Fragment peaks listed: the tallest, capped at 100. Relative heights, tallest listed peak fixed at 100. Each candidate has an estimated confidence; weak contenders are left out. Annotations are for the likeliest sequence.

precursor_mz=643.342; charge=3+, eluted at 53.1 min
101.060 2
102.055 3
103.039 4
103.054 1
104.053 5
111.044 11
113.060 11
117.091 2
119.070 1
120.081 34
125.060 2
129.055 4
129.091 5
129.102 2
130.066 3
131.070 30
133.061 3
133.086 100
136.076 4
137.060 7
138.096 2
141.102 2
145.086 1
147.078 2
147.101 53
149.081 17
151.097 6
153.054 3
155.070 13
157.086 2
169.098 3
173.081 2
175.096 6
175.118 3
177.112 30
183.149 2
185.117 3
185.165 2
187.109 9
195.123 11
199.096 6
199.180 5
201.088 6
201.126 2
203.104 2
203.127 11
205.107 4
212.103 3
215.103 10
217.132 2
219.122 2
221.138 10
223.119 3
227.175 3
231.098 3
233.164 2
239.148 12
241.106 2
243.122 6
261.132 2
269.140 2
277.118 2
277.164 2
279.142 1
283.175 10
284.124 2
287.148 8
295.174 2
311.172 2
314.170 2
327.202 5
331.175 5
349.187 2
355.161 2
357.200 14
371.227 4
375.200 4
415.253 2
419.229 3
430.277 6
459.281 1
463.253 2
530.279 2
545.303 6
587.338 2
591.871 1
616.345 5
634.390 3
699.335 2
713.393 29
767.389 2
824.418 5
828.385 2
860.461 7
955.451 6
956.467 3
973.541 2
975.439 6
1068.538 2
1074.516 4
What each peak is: 104.05 -> imm. M, 120.08 -> imm. F, 175.12 -> y1, 199.18 -> a2, 227.18 -> b2, 357.20 -> y7^2, 430.28 -> y4, 545.30 -> y5, 616.35 -> y6, 713.39 -> y7, 767.39 -> b7, 824.42 -> b8, 860.46 -> y8, 955.45 -> b9, 973.54 -> y9, 1068.54 -> b10
Best candidate: LLDDPNVGMLFPADAIAR - 0.45 / LLDDPNVGMIFPADAIAR - 0.45
The sequence fits with Ile and with Leu.
Precursor neutral mass: 1927.004 Da

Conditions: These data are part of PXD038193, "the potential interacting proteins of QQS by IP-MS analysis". The sample was prepared from Arabidopsis thaliana. The protein sample was treated with trypsin for digestion. Spectra were acquired by HCD fragmentation; the instrument was LTQ.